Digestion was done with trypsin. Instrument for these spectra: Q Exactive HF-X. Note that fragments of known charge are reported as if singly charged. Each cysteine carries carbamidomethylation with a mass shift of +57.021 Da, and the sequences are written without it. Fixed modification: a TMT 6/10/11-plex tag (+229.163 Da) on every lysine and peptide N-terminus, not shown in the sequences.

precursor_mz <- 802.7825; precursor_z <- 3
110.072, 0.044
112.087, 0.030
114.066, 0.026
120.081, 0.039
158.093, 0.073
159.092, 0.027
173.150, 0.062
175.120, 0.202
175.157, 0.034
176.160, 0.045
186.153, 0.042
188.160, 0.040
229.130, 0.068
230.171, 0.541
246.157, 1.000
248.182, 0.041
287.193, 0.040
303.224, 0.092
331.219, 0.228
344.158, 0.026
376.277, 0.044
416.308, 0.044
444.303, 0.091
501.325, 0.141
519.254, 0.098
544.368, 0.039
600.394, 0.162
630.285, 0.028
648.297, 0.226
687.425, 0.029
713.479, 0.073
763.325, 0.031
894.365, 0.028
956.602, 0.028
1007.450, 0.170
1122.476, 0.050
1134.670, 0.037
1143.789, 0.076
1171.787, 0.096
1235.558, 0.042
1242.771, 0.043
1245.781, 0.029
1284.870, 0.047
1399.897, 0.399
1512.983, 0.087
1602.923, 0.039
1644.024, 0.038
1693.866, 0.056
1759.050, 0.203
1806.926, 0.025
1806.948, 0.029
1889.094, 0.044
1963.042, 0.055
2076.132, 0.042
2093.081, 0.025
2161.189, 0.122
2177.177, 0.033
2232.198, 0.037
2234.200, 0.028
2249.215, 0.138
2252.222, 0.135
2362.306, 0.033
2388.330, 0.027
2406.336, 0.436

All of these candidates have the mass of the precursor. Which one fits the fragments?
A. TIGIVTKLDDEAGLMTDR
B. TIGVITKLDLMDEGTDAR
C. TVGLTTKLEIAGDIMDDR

B, namely TIGVITKLDLMDEGTDAR. Number of matched b and y ions: 15 for A, 25 for B and 6 for C.

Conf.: very high
Fragment annotation:
- R-NH3 immonium, 112.087
- y1-NH3, 158.093
- y1, 175.120
- y2-NH3, 229.130
- cleaved tag, 230.171
- y2, 246.157
- a1, 303.224
- b1, 331.219
- y3-NH3, 344.158
- a2, 416.308
- b2, 444.303
- b3, 501.325
- y5, 519.254
- b4, 600.394
- y6-H2O, 630.285
- y6, 648.297
- int TKLD, 687.425
- b5, 713.479
- y7, 763.325
- y8, 894.365
- y9, 1007.450
- y10, 1122.476
- a7, 1143.789
- b7, 1171.787
- y11, 1235.558
- b8, 1284.870
- b9, 1399.897
- b10, 1512.983
- b11, 1644.024
- y13, 1693.866
- b12, 1759.050
- y14, 1806.948
- y16, 1963.042
- y17, 2076.132
- b16, 2161.189
- parent, 2406.336